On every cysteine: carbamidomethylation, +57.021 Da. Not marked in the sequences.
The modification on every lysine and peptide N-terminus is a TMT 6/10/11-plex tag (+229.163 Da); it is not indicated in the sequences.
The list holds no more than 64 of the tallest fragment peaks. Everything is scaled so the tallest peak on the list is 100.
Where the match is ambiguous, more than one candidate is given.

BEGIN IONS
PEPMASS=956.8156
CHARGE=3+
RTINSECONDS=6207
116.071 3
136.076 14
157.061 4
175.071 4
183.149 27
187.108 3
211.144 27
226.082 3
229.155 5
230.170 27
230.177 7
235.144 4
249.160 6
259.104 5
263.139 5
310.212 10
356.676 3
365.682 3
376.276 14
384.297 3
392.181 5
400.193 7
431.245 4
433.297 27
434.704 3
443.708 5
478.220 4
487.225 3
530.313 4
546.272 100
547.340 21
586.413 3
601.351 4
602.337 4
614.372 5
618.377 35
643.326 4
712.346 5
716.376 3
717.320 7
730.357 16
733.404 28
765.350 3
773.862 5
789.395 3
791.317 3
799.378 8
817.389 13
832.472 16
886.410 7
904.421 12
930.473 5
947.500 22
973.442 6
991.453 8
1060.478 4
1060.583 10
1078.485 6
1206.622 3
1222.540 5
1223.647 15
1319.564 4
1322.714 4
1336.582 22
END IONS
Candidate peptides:
#1 GSGDPSSSSSSGNPLVYLDVDANGK, probability 99%
Formula: C115[13C]8H196N30[15N]2O46
Calculated monoisotopic mass: 2867.4191 Da
Mass error: +2.1 ppm
Organism: Homo sapiens
Precursor neutral mass: 2867.425 Da
Peaks accounted for:
| m/z | ion |
|---|---|
| 136.076 | imm. Y |
| 157.061 | int(SS-H2O) |
| 175.071 | int(SS) |
| 183.149 | int(PL-CO) |
| 211.144 | int(PL) |
| 230.170 | tag ion |
| 235.144 | int(VY-CO) |
| 259.104 | int(SGN) |
| 263.139 | int(VY) |
| 310.212 | int(PLV) |
| 376.276 | y1 |
| 392.181 | int(YLD) |
| 431.245 | b3 |
| 433.297 | y2 |
| 530.313 | y3-NH3 |
| 546.272 | b4 |
| 547.340 | y3 |
| 601.351 | y4-NH3 |
| 618.377 | y4 |
| 643.326 | b5 |
| 712.346 | b6-H2O |
| 716.376 | y5-NH3 |
| 730.357 | b6 |
| 733.404 | y5 |
| 789.395 | a7 |
| 799.378 | b7-H2O |
| 817.389 | b7 |
| 832.472 | y6 |
| 886.410 | b8-H2O |
| 904.421 | b8 |
| 930.473 | y7-NH3 |
| 947.500 | y7 |
| 973.442 | b9-H2O |
| 991.453 | b9 |
| 1060.478 | b10-H2O |
| 1060.583 | y8 |
| 1078.485 | b10 |
| 1206.622 | y9-NH3 |
| 1222.540 | b12 |
| 1223.647 | y9 |
| 1319.564 | b13-NH3 |
| 1322.714 | y10 |
| 1336.582 | b13 |

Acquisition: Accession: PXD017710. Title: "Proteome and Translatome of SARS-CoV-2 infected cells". Source species: Homo sapiens. Digestion protease: trypsin. The measurements used Q Exactive HF as the mass spectrometer and HCD for fragmentation.